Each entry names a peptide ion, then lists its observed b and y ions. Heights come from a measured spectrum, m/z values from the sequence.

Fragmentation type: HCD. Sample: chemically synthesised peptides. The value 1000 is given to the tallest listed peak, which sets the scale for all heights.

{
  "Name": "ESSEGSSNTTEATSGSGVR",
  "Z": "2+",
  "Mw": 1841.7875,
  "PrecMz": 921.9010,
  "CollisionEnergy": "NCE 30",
  "ms2": [[175.119, 271, "y1"], [217.082, 202, "b2"], [475.262, 493, "y5"], [562.294, 599, "y6"], [663.342, 816, "y7"], [734.379, 1000, "y8"], [863.422, 847, "y9"], [964.469, 921, "y10"], [1065.517, 674, "y11"], [1179.560, 608, "y12"], [1266.592, 878, "y13"], [1353.624, 340, "y14"], [1410.646, 771, "y15"]]
}

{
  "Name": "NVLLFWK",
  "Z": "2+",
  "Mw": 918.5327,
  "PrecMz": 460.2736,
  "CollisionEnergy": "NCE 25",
  "ms2": [[147.113, 26, "y1"], [214.119, 318, "b2"], [297.176, 2, "y4++"], [327.203, 81, "b3"], [333.192, 112, "y2"], [353.718, 19, "y5++"], [403.252, 14, "y6++"], [440.287, 10, "b4"], [480.261, 153, "y3"], [587.355, 2, "b5"], [593.345, 269, "y4"], [706.429, 1000, "y5"], [773.434, 2, "b6"], [805.497, 32, "y6"]]
}

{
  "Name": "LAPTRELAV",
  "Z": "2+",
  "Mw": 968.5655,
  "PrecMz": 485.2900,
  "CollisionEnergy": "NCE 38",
  "ms2": [[118.086, 315, "y1"], [185.128, 200, "b2"], [189.123, 122, "y2"], [302.207, 19, "y3"], [334.690, 84, "b6++"], [393.229, 128, "y7++"], [587.351, 65, "y5"], [668.373, 456, "b6"], [688.399, 374, "y6"], [785.452, 1000, "y7"], [856.489, 109, "y8"]]
}

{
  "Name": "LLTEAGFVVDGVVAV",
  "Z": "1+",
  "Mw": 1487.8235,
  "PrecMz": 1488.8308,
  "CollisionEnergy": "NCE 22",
  "ms2": [[732.393, 157, "b7"], [831.461, 413, "b8"], [930.529, 369, "b9"], [1045.556, 335, "b10"], [1102.578, 276, "b11"], [1201.646, 1000, "b12"], [1300.715, 760, "b13"], [1371.752, 349, "b14"]]
}

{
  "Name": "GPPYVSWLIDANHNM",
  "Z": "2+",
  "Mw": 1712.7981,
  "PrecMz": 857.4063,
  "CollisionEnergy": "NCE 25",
  "ms2": [[155.081, 492, "b2"], [252.134, 223, "b3"], [264.101, 67, "y2"], [401.160, 127, "y3"], [415.198, 354, "b4"], [514.266, 911, "b5"], [515.203, 116, "y4"], [586.240, 201, "y5"], [601.298, 238, "b6"], [701.267, 498, "y6"], [725.859, 44, "b13++"], [780.369, 172, "y13++"], [782.881, 119, "b14++"], [787.377, 178, "b7"], [814.351, 509, "y7"], [828.896, 207, "y14++"], [900.461, 207, "b8"], [927.435, 499, "y8"], [1013.545, 146, "b9"], [1113.515, 400, "y9"], [1128.572, 71, "b10"], [1200.547, 1000, "y10"], [1299.615, 277, "y11"], [1462.678, 110, "y12"], [1559.731, 419, "y13"]]
}

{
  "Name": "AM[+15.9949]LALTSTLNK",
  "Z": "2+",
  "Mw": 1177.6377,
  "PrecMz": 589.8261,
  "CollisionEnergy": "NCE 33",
  "ms2": [[147.113, 252, "y1"], [219.080, 1000, "b2"], [261.156, 249, "y2"], [332.164, 593, "b3"], [374.240, 102, "y3"], [403.201, 203, "b4"], [475.287, 91, "y4"], [516.285, 39, "b5"], [554.308, 21, "y10++"], [562.320, 229, "y5"], [617.333, 16, "b6"], [663.367, 510, "y6"], [776.451, 542, "y7"], [847.488, 687, "y8"], [960.572, 869, "y9"]]
}

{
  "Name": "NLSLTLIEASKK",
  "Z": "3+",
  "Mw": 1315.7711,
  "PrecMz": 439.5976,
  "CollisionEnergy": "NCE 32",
  "ms2": [[147.113, 170, "y1"], [217.142, 58, "y4++"], [228.134, 241, "b2"], [275.208, 134, "y2"], [315.166, 38, "b3"], [338.205, 126, "y6++"], [362.240, 218, "y3"], [394.747, 124, "y7++"], [428.250, 49, "b4"], [433.277, 490, "y4"], [445.271, 259, "y8++"], [501.813, 100, "y9++"], [529.298, 79, "b5"], [545.329, 191, "y10++"], [562.320, 1000, "y5"], [642.382, 32, "b6"], [675.404, 822, "y6"], [788.488, 383, "y7"], [889.535, 545, "y8"], [1002.619, 36, "y9"]]
}

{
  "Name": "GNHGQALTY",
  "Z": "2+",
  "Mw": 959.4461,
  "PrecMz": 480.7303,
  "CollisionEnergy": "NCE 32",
  "ms2": [[172.072, 12, "b2"], [182.081, 1000, "y1"], [283.128, 765, "b6++"], [283.129, 765, "y2"], [309.131, 134, "b3"], [339.670, 9, "b7++"], [366.152, 142, "b4"], [390.193, 71, "b8++"], [396.213, 6, "y3"], [494.211, 271, "b5"], [565.248, 770, "b6"], [678.332, 436, "b7"], [779.379, 97, "b8"]]
}

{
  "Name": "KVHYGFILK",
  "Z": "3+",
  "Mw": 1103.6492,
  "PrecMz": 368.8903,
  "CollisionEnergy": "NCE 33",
  "ms2": [[147.113, 1000, "y1"], [187.144, 40, "y3++"], [228.171, 41, "b2"], [260.197, 772, "y2"], [293.161, 59, "b5++"], [365.230, 357, "b3"], [366.695, 161, "b6++"], [373.281, 213, "y3"], [439.250, 135, "y7++"], [488.784, 42, "y8++"], [520.349, 92, "y4"], [577.371, 327, "y5"], [585.314, 68, "b5"], [732.383, 267, "b6"], [740.434, 190, "y6"], [845.467, 46, "b7"]]
}

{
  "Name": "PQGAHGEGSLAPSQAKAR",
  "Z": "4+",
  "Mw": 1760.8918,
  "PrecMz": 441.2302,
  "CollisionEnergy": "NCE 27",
  "ms2": [[175.119, 37, "y1"], [223.148, 38, "y4++"], [226.119, 136, "b2"], [246.122, 242, "b5++"], [246.156, 69, "y2"], [274.632, 98, "b6++"], [283.140, 20, "b3"], [287.177, 26, "y5++"], [330.693, 46, "y6++"], [339.154, 222, "b7++"], [354.177, 52, "b4"], [367.664, 93, "b8++"], [374.251, 183, "y3"], [379.219, 1000, "y7++"], [411.180, 313, "b9++"], [414.738, 305, "y8++"], [445.288, 404, "y4"], [467.723, 374, "b10++"], [470.248, 79, "y14+++"], [471.280, 95, "y9++"], [491.236, 97, "b5"], [493.927, 20, "y15+++"], [503.241, 478, "b11++"], [512.934, 320, "y16+++"], [514.796, 64, "y10++"], [543.307, 258, "y11++"], [548.258, 17, "b6"], [555.620, 178, "y17+++"], [573.347, 210, "y5"], [595.283, 44, "b13++"], [607.828, 44, "y12++"], [636.339, 140, "y13++"], [660.379, 241, "y6"], [677.300, 19, "b7"], [757.432, 531, "y7"], [821.354, 86, "b9"], [828.469, 60, "y8"], [934.438, 53, "b10"], [1005.475, 61, "b11"]]
}